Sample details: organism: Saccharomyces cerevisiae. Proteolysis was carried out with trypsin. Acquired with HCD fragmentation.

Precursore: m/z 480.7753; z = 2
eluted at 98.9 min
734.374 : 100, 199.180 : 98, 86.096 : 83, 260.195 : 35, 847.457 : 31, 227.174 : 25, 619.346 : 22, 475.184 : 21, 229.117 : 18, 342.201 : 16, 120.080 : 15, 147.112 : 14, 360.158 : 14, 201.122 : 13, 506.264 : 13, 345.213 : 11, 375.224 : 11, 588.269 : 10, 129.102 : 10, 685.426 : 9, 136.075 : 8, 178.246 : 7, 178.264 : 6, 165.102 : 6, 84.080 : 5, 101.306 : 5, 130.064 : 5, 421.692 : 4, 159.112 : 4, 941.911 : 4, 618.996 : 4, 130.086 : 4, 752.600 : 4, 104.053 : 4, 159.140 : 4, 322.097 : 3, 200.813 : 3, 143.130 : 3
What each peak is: 147.112: y(1) +K; 260.195: y(2) +L; 375.224: y(3) +D; 506.264: y(4) +M; 619.346: y(5) +L; 734.374: y(6) +D; 847.457: y(7) +L; 227.174: b(2) +LL; 342.201: b(3) +D; 129.102: y(1)-H2O; 130.086: y(1)-NH3; 199.180: a(2); 201.122: internal LD-CO; 229.117: internal LD; 360.158: internal DLM; 475.184: internal DLMD; 84.080: imm K-NH3; 86.096: imm L/I; 104.053: imm M
Top hit: LLDLMDLK [0.99]
Modifications: none | Chemical formula: C43H77N9O13S | Calculated mass: 959.5362 Da | Intensity explained: 82% | Bond coverage: 7 of 7 | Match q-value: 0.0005 | Stretches of unproven order: none